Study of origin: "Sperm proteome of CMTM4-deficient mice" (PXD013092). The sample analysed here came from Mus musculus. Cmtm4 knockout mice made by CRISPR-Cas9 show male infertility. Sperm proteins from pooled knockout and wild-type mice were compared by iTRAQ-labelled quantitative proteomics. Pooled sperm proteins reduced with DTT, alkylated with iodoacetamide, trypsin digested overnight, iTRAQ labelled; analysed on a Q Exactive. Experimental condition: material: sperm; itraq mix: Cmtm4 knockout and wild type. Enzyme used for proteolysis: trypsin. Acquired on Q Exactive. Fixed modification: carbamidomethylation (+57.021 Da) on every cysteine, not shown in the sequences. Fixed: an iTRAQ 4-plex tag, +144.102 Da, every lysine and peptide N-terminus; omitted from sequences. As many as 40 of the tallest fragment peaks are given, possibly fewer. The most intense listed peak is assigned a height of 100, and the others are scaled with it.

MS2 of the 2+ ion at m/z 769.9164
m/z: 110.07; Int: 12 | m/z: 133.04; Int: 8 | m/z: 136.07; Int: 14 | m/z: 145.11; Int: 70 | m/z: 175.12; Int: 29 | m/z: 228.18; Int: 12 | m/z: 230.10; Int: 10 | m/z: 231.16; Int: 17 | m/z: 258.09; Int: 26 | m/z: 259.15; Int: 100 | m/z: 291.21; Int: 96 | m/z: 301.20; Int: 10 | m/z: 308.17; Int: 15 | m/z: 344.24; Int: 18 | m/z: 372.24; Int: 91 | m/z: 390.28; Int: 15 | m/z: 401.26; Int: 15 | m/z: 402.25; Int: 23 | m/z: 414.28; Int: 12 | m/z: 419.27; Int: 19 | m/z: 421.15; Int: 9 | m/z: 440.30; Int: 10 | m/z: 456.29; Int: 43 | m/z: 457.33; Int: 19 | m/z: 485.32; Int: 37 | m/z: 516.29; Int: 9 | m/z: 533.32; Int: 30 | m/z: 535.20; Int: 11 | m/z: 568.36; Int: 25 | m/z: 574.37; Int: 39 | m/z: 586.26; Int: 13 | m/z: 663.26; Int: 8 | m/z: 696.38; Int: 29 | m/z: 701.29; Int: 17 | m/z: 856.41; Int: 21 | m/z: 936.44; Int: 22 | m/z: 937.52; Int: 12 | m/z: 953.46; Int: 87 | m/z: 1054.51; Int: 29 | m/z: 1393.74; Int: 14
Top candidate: NLLTPCYNQK (99%)
Modifications: only the fixed ones
Molecular formula: C62[13C]6H111N17[15N]2O19S
Cleavages seen: 9 of 9
Source protein: Beta-hexosaminidase subunit beta (Hexb, P20060)
Protein positions: 283-292
Taxon: Mus musculus
Precursor neutral mass: 1537.818 Da
What each peak is:
- 133.04: Imm-C(cam)
- 136.07: Imm-Y
- 145.11: tag ion
- 230.10: internal PC-CO
- 231.16: a1
- 258.09: internal PC
- 259.15: b1
- 291.21: y1
- 344.24: a2
- 372.24: b2
- 401.26: y2-H2O
- 402.25: y2-NH3
- 419.27: y2
- 421.15: internal PCY
- 457.33: a3
- 485.32: b3
- 516.29: y3-NH3
- 533.32: y3
- 535.20: internal PCYN
- 568.36: b4-H2O
- 663.26: internal PCYNQ
- 696.38: y4
- 856.41: y5
- 936.44: y6-NH3
- 953.46: y6
- 1054.51: y7